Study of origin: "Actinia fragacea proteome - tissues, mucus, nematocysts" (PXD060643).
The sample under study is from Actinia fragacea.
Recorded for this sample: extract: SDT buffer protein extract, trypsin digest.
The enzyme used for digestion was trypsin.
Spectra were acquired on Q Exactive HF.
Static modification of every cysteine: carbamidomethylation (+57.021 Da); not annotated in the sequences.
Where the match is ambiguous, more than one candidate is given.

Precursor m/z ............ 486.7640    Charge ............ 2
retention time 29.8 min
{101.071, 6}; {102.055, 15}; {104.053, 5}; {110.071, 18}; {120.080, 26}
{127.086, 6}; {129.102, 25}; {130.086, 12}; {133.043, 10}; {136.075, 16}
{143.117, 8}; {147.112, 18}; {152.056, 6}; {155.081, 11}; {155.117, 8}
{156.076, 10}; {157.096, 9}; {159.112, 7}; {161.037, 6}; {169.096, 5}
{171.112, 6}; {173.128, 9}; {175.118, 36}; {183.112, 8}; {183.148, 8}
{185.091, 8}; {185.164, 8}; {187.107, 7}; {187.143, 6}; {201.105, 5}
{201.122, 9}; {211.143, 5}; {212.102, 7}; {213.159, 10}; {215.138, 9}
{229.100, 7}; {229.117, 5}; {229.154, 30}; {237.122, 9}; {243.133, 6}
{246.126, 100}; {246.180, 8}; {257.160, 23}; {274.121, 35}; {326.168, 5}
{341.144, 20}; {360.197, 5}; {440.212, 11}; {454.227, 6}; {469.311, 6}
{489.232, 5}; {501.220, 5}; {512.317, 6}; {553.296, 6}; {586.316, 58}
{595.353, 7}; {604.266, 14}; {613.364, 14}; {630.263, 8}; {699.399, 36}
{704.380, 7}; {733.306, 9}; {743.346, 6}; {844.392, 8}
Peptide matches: {"CIIPNEVK": 0.95}
Formula: C42H73N11O13S
Theoretical neutral mass: 971.5110 Da
Precursor mass error: +2.5 ppm
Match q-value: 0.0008
Matched peaks:
ion	m/z
imm E	102.055
y1-H2O	129.102
y1-NH3	130.086
a1	133.043
y1	147.112
y2-NH3	229.154
a2	246.126
y2	246.180
b2	274.121
int. PNE	341.144
int. PNEV	440.212
int. IPNE	454.227
y5	586.316
y6	699.399